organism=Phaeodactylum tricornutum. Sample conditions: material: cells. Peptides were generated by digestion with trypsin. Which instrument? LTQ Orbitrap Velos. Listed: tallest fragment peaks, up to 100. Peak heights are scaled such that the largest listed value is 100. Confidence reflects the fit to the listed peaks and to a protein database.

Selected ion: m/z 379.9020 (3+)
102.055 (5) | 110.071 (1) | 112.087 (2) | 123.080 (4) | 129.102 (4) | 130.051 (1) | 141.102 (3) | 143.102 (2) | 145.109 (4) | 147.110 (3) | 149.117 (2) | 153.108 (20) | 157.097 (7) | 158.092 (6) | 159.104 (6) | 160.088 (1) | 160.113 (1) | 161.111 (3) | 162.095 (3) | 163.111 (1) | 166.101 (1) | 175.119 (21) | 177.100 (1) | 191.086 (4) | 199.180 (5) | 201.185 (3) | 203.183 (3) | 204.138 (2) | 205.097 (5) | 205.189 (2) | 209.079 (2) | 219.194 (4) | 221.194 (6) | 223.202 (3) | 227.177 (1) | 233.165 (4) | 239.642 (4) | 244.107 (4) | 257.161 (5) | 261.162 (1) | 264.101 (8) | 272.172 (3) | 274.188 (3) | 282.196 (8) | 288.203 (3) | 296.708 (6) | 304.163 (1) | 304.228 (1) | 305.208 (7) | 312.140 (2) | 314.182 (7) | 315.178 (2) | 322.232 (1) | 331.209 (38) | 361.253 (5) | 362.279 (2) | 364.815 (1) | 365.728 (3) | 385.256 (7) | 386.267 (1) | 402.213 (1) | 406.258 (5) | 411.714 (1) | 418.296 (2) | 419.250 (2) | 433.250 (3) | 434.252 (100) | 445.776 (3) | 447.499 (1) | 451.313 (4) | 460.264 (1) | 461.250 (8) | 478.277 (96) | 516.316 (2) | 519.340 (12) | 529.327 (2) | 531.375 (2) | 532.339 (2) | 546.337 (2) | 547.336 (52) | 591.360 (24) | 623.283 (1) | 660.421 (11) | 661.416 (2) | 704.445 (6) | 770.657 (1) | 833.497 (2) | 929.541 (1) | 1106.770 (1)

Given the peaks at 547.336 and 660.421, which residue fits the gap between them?
Gap 113.085: leucine or isoleucine (L/I), residue mass 113.084.

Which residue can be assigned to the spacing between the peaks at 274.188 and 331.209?
Observed 57.021, residue mass 57.021, matched to glycine (G).

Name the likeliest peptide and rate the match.
1. [iTRAQ8plex]-ELLFGVR - confident, 99%

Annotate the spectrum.
102.06 → immonium E
112.09 → immonium R-NH3
129.10 → internal GV-CO
157.10 → internal GV
158.09 → y1-NH3
175.12 → y1
199.18 → internal LL-CO
205.10 → internal FG
227.18 → internal LL
233.17 → internal LF-CO
239.64 → y4++
257.16 → y2-NH3
261.16 → internal LF
274.19 → y2
304.16 → internal FGV
314.18 → y3-NH3
331.21 → y3
406.26 → a1
434.25 → b1
460.26 → y4-H2O
461.25 → y4-NH3
478.28 → y4
519.34 → a2
529.33 → b2-H2O
547.34 → b2
591.36 → y5
660.42 → b3
704.45 → y6

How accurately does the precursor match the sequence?
Calculated m/z: 379.9026; error: -1.6 ppm.

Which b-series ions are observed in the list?
b1, b2 and b3.

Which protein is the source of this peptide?
Glycylpeptide N-tetradecanoyltransferase (PTTT1_LOCUS19578, A0A8J9S5Q2), residues 58 to 64.